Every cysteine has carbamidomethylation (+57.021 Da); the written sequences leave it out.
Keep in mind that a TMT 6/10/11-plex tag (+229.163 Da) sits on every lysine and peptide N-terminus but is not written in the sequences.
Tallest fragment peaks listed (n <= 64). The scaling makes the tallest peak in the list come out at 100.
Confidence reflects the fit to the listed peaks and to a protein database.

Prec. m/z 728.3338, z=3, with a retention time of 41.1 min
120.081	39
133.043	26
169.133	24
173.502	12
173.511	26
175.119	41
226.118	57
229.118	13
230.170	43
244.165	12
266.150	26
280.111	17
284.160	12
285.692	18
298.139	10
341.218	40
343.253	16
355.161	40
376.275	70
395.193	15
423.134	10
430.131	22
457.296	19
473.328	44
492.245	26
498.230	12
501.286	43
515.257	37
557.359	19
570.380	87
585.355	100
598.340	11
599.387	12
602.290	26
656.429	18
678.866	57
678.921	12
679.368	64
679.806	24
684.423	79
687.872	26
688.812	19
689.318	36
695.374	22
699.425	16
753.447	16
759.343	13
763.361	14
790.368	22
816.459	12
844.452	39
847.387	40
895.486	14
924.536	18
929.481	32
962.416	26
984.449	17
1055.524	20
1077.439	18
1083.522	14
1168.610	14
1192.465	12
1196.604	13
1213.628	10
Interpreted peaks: 120.081 (immonium F), 133.043 (immonium C(cam)), 175.119 (y1), 230.170 (whole tag), 343.253 (b1), 423.134 (int CFD), 457.296 (b2), 498.230 (y4-NH3), 515.257 (y4), 557.359 (a3), 585.355 (b3), 602.290 (y5), 656.429 (a4), 684.423 (b4), 689.318 (y6), 790.368 (y7), 816.459 (a5), 844.452 (b5), 847.387 (y8), 962.416 (y9), 1077.439 (y10), 1192.465 (y11)
First choice: LNQVCFDDDGTSSPQDR
How sure: secure
Other contenders: -
Chemical formula: C86[13C]4H140N25[15N]O35S; Calculated monoisotopic mass: 2181.9800 Da; Precursor mass error: -0.2 ppm; Share of listed intensity explained: 39%; Cleavages seen: 14 of 16; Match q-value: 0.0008; From protein: Nuclear pore complex protein Nup93 (NUP93, Q8N1F7); Position in protein: 418-434; Protein's organism: Homo sapiens; Observed mass: 2181.980 Da; Residues the ladder does not order: P14-D16

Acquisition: The sample material stems from Homo sapiens. Conditions of this sample: material: pituitary tumour tissue; clinical group: non-functioning pituitary tumour; extract: TiO2 phosphopeptide enrichment; tmt channels: non-invasive/non-recurrent (126), invasive (127, 129), recurrent (130); fraction: bRPLC fraction 2. The proteins underwent trypsin digestion. Setup: LTQ Orbitrap, HCD.